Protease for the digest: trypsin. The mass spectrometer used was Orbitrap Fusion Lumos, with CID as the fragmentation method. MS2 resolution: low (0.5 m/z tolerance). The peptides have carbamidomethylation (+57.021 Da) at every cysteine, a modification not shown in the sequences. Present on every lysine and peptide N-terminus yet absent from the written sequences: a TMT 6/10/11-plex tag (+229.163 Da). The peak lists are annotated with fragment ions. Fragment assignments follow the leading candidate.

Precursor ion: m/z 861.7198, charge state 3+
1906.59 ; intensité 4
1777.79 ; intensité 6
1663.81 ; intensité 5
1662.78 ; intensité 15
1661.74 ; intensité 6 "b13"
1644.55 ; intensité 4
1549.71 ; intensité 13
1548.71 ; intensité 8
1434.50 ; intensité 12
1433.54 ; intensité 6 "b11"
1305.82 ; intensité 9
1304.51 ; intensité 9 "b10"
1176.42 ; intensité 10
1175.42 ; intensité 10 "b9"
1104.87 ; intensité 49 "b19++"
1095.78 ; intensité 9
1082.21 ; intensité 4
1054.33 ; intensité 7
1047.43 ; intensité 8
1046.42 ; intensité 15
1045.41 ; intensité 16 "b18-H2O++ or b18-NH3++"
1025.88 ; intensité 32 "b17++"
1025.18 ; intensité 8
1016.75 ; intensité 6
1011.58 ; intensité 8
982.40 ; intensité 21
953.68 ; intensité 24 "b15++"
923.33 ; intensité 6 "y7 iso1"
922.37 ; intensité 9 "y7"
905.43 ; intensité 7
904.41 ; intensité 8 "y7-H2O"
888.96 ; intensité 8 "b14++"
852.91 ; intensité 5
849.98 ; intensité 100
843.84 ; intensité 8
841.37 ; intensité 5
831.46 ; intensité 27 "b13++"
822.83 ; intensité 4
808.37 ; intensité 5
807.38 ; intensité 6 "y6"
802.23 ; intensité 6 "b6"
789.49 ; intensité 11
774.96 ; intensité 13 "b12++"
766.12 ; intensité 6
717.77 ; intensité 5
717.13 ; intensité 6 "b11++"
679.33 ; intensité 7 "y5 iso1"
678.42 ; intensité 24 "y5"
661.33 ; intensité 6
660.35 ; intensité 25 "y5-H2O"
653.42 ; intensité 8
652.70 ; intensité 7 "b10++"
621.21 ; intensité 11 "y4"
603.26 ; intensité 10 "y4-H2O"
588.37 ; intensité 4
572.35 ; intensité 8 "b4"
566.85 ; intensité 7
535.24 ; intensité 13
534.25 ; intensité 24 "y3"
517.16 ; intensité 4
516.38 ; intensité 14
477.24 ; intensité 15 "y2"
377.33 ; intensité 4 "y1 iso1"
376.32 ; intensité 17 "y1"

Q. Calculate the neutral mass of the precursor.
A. From (m/z − 1.00728) × 3 we get 2582.138 Da.

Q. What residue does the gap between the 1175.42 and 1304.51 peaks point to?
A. Observed 129.09, residue mass 129.04, matched to glutamate (E).

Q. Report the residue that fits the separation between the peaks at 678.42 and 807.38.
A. They sit 128.96 apart, and that matches glutamate (E) (residue mass 129.04).

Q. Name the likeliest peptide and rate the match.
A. DGGLDDDEEEEDLDEGSGTK
Confidence: 0.99
Alternatives: none

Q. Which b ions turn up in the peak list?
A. b4, b6, b9, b10, b11, b12, b13, b14, b15, b17 and b19.

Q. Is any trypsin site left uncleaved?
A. Missed cleavages: none.

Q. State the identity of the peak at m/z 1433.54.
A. The ion at m/z 1433.54 is b11, corresponding to the first 11 residues (DGGLDDDEEEE), charge 1+.

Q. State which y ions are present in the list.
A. y1, y2, y3, y4, y5, y6 and y7.